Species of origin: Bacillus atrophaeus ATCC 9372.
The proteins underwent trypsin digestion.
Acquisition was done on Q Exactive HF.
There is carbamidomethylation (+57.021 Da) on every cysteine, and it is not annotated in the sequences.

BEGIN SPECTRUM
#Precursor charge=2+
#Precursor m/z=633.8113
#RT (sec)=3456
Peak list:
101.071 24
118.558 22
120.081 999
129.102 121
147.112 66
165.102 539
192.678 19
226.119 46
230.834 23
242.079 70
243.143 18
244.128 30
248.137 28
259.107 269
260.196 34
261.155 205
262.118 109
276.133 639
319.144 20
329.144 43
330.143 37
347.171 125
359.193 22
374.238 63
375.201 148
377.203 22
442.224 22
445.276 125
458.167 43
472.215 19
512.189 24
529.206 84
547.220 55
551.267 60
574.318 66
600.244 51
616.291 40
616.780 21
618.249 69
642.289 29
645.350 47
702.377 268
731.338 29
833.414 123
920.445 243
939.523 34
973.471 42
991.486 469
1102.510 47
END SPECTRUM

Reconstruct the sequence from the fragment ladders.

Precursor at m/z 633.8113 and 2+, hence neutral mass 1265.608 Da.

y ions: C-terminus first, starting mass water plus a proton (19.018):
y1 147.112: +128.094 = K
y2 261.155: +114.043 = N
y3 374.238: +113.083 = L/I
y4 445.276: +71.038 = A
y5 574.318: +129.042 = E
y6 645.350: +71.032 = A
y7 702.377: +57.027 = G
y8 833.414: +131.037 = M
y9 920.445: +87.031 = S
y10 991.486: +71.041 = A
MH+ - last y ion: 275.13 = a gap consistent with F + Q, or K + M(+15.99)

b ladder, read from the N-terminal end, beginning with a proton (1.007):
b2 276.133: +275.126 = a gap consistent with F + Q, or K + M(+15.99)
b3 347.171: +71.038 = A

Partial sequence: [gap 275.126]ASMGAEALNK. Leu and Ile weigh the same, so both are written L.

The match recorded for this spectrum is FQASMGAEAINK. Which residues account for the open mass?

- FQ: calculated 275.127, observed 275.126
Total: 1265.607 Da calculated, 1265.608 Da from the precursor.

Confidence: near certain, 99%
Identified fragments: {"101.071": "imm. Q", "120.081": "imm. F", "129.102": "y1-18", "147.112": "y1", "243.143": "y2-18", "244.128": "y2-17", "248.137": "a2", "259.107": "b2-17", "261.155": "y2", "276.133": "b2", "329.144": "int GAEA", "330.143": "b3-17", "347.171": "b3", "374.238": "y3", "445.276": "y4", "551.267": "y11-18^2", "574.318": "y5", "645.350": "y6", "702.377": "y7", "833.414": "y8", "920.445": "y9", "973.471": "y10-18", "991.486": "y10"}